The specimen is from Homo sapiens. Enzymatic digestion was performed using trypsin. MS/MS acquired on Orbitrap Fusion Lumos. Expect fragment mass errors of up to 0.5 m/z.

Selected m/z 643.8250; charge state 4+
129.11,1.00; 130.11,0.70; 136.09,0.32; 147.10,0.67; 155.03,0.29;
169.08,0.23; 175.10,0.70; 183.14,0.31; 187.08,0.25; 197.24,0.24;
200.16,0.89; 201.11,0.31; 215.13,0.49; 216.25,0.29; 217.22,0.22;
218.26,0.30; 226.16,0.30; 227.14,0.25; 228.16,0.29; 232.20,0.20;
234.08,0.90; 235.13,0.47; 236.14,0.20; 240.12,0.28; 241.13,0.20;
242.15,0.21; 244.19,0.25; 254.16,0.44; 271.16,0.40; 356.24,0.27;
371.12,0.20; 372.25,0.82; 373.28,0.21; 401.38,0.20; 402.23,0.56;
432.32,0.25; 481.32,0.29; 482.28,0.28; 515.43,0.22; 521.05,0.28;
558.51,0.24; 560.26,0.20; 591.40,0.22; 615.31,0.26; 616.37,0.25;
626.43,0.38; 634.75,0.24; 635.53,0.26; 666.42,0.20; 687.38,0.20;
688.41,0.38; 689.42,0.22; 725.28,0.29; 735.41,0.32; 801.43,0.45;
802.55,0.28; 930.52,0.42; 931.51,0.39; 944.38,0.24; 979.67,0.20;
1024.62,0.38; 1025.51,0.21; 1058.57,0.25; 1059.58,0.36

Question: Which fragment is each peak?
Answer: 147.10 y1+ +K, 244.19 y2+ +P, 187.08 y3++ +E, 401.38 b4+, 626.43 b13++, 129.11 y1-H2O+, 226.16 y2-H2O+, 356.24 y3-NH3+, 183.14 b2-H2O+, 615.31 y5+ or b6+, 944.38 y18++ or y8-H2O+, 979.67 y19++ or b20++

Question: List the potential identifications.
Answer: {"[Acetyl]-SATVVDAVNAAPLSGSKEMSLEEPK": "95%"}

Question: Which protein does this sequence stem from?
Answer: Pre-mRNA-splicing factor SLU7 (SLU7, O95391), residues 2 to 26.